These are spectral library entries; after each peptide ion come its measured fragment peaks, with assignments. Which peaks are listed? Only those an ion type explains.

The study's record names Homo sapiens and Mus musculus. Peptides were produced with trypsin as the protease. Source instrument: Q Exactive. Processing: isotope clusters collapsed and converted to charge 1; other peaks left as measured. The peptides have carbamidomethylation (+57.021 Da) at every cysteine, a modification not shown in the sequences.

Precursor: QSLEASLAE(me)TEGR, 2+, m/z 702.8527
BEGIN PEAKS
[101.07,981] "a1"
[102.06,1169] "immonium E"
[173.13,776] "internal-SL-CO"
[175.12,1404] "y1"
[188.10,1356] "a2"
[198.09,3159] "b2-H2O"
[199.07,599] "b2-NH3"
[201.12,829] "internal-SL"
[216.10,2678] "b2"
[232.14,2153] "y2"
[243.13,2051] "internal-LE"
[311.17,1620] "b3-H2O"
[312.16,1941] "b3-NH3"
[314.17,876] "internal-LEA"
[329.18,1241] "b3"
[361.18,459] "y3"
[440.21,1249] "b4-H2O"
[441.20,1459] "b4-NH3"
[462.23,1499] "y4"
[511.25,576] "b5-H2O"
[512.24,645] "b5-NH3"
[598.29,424] "b6-H2O"
[605.29,2717] "y5"
[676.33,7793] "y6"
[789.41,4688] "y7"
[876.44,10000] "y8"
[929.47,593] "y9-H2O"
[947.48,9600] "y9"
[1058.51,872] "y10-H2O"
[1076.52,5991] "y10"
[1189.61,3997] "y11"
[1276.63,1311] "y12"
END PEAKS
Reliability: 0.90